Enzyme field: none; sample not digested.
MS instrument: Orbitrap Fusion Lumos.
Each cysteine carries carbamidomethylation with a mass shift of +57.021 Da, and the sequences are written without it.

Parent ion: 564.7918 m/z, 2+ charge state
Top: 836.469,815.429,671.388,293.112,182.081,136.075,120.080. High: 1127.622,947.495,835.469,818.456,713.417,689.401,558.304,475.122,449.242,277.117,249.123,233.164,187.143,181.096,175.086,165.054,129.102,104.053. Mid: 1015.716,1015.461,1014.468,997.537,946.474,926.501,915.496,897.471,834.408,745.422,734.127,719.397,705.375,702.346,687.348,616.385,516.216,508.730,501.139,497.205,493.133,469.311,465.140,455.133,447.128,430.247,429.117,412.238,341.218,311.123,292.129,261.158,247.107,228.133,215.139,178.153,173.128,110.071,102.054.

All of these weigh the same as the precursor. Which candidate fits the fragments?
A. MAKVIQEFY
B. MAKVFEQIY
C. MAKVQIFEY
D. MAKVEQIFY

MAKVQIFEY, candidate C. Matching the b and y ions to the spectrum gives 6 for A, 6 for B, 9 for C and 6 for D.

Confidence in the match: 0.99
Peak identities:
| m/z | ion |
|---|---|
| 182.081 | y1 |
| 311.123 | y2 |
| 926.501 | y7 |
| 997.537 | y8 |
| 430.247 | b4 |
| 558.304 | b5 |
| 671.388 | b6 |
| 818.456 | b7 |
| 947.495 | b8 |
| 293.112 | y2-H2O |
| 412.238 | b4-H2O |
| 228.133 | internal VQ |
| 233.164 | internal IF-CO |
| 249.123 | internal FE-CO |
| 261.158 | internal IF |
| 277.117 | internal FE |
| 341.218 | internal VQI |
| 469.311 | internal KVQI |
| 102.054 | imm(E) |
| 104.053 | imm(M) |
| 120.080 | imm(F) |
| 136.075 | imm(Y) |